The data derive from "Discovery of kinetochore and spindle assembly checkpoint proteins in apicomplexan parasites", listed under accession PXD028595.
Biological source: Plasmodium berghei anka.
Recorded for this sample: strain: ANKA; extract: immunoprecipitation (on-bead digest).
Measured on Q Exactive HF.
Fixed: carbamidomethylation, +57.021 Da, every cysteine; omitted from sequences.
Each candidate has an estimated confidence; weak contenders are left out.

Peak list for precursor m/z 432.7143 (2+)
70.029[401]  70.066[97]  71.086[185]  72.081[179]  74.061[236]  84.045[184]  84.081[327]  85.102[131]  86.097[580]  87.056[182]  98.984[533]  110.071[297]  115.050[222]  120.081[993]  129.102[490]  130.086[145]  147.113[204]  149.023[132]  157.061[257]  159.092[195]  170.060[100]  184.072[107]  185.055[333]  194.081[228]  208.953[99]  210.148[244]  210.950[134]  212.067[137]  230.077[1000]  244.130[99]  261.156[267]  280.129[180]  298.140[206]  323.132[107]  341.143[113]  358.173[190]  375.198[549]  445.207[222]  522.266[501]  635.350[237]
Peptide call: NN(deam)LFNNK, probability 0.60 / N(deam)NLFNNK, probability 0.40
Fragment matches under the best match:
147.113: y1+
261.156: y2+
375.198: y3+
522.266: y4+
635.350: y5+
230.077: b2+
129.102: y1-H2O+
130.086: y1-NH3+
244.130: y2-NH3+
358.173: y3-NH3+
212.067: b2-H2O+
87.056: a1+
84.081: K-NH3 immonium
86.097: L/I immonium
120.081: F immonium